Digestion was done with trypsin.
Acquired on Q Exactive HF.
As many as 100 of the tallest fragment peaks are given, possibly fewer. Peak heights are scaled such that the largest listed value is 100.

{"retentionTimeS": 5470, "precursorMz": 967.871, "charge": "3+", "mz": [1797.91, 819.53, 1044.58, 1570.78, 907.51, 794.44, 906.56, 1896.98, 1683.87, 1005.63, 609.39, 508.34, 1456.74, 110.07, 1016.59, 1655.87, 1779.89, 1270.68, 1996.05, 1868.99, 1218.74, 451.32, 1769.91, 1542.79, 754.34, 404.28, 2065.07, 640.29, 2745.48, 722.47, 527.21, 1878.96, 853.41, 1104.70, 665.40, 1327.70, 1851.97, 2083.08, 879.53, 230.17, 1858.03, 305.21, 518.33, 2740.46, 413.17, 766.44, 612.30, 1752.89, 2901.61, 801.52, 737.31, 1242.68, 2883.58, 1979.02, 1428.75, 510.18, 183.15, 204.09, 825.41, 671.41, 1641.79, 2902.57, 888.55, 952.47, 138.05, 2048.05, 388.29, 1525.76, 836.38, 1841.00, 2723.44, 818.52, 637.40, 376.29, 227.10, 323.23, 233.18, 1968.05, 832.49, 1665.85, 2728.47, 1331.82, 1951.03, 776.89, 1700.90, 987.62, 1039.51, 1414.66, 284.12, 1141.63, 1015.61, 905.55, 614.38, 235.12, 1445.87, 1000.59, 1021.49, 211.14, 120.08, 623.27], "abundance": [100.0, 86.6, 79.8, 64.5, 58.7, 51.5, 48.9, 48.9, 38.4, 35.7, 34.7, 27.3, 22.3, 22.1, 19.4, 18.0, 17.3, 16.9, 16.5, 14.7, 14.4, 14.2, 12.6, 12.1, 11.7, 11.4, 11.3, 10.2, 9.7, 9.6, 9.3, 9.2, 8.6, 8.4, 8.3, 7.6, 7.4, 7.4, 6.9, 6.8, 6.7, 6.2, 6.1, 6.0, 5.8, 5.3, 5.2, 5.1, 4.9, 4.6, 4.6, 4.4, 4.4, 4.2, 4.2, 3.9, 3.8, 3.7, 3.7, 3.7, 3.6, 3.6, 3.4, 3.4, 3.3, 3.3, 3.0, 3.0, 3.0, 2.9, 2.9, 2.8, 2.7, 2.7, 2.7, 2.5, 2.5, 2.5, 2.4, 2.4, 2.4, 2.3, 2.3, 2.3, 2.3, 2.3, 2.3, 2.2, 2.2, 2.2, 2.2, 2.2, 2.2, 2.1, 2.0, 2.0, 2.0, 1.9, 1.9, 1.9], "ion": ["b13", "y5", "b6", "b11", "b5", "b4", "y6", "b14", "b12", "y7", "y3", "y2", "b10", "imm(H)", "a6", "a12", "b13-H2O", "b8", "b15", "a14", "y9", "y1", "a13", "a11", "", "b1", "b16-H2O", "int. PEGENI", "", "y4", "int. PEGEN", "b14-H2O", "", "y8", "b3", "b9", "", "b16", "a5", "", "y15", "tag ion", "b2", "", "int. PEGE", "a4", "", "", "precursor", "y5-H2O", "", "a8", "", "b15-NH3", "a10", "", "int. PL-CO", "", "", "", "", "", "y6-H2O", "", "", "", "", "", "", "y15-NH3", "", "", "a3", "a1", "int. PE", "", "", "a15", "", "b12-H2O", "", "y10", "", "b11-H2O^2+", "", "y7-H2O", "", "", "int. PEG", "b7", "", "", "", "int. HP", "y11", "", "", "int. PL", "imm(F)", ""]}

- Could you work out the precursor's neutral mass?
  2900.591 Da = 3 × (m/z − 1.00728).

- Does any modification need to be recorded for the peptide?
  Yes, report a TMTpro tag on the N-terminus and a TMTpro tag on K21.

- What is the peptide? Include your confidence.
  (+304.21)-VNFEIHPEGENINVVSPLTGK(+304.21) (high, 99%)